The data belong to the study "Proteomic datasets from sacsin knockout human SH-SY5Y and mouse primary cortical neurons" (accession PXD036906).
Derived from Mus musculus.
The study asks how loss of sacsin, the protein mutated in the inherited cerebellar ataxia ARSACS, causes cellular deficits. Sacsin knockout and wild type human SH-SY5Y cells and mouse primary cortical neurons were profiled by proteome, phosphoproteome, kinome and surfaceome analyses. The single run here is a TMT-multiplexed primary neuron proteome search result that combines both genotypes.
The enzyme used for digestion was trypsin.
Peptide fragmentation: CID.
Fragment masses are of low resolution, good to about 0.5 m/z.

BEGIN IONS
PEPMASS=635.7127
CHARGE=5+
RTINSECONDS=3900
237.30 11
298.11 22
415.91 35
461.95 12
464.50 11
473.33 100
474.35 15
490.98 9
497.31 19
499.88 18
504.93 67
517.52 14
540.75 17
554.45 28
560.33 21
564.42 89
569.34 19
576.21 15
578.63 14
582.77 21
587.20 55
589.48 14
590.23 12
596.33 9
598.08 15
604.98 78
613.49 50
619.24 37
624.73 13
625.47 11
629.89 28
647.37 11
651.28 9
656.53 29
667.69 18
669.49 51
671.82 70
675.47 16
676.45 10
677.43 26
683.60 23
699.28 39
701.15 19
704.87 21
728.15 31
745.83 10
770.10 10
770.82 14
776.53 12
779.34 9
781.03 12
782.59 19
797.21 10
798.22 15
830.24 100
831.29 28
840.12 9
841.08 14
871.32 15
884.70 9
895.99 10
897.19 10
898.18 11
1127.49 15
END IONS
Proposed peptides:
#1 [TMT6plex]-EAAEAEPAEPSSPAAEAEGASASSTSSPK[TMT6plex], 0.99
PTMs: a TMT 6/10/11-plex tag on the N-terminus and a TMT 6/10/11-plex tag on K29
Theoretical neutral mass: 3173.5254 Da
Cleavages seen: 11 of 28
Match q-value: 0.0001
Protein: Myristoylated alanine-rich C-kinase substrate (Marcks, P26645)
Residues: 102-130
Protein's organism: Mus musculus
Neutral mass: 3173.527 Da
Stretches of unproven order: E1-A5, P7-E9, P10-E16, G19-A20, A22-T25, P28-K29
Assigned peaks: {"y2(2+)": 237.30, "y2": 473.33, "y2 isotope": 474.35, "y8(2+)": 497.31, "y9(2+)": 540.75, "y3": 560.33, "b9(2+)": 564.42, "y11(2+)": 604.98, "y4": 647.37, "y12(2+)": 669.49, "b5": 701.15, "y13(2+)": 704.87, "b6": 830.24, "b6 isotope": 831.29, "b9": 1127.49}